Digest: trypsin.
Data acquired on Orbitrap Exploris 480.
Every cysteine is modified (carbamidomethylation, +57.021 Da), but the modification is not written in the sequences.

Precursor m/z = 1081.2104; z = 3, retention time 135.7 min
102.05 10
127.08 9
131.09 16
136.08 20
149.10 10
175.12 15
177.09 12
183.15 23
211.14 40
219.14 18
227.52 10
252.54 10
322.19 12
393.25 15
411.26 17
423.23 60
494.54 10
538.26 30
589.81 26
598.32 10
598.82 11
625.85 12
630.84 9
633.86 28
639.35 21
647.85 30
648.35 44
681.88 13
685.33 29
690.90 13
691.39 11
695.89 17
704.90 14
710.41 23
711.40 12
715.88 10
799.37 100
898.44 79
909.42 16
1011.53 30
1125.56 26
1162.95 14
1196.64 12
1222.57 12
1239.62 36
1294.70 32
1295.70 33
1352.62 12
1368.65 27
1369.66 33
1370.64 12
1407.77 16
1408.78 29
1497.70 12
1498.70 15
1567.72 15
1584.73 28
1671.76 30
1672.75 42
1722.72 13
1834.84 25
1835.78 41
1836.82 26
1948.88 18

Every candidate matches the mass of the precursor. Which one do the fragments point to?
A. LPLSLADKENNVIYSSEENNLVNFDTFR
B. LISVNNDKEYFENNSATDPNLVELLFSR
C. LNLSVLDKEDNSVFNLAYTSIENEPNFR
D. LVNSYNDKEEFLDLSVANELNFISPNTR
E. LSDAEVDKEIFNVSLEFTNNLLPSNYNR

Answer: A (LPLSLADKENNVIYSSEENNLVNFDTFR). Series b and y, matched ions: 21 for A, 1 for B, 4 for C, 2 for D and 1 for E.

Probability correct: 99%
Ion assignments: 799.37 [y6], 898.44 [y7], 423.23 [y3], 648.35 [b12 2+ isotope], 211.14 [b2], 1239.62 [y10], 1295.70 [b12 isotope], 1369.66 [y11 isotope], 1294.70 [b12], 538.26 [y4], 1011.53 [y8], 1671.76 [y14], 647.85 [b12 2+], 685.33 [y5], 1584.73 [y13], 1368.65 [y11], 1125.56 [y9], 589.81 [b11-NH3 2+], 1834.84 [y15], 183.15 [a2], 710.41 [b7], 136.08 [Y immonium], 695.89 [b13-NH3 2+], 411.26 [b4], 175.12 [y1], 393.25 [b4-H2O], 1498.70 [y12 isotope], 322.19 [y2], 1497.70 [y12], 598.82 [b11 2+ isotope], 102.05 [E immonium], 598.32 [b11 2+]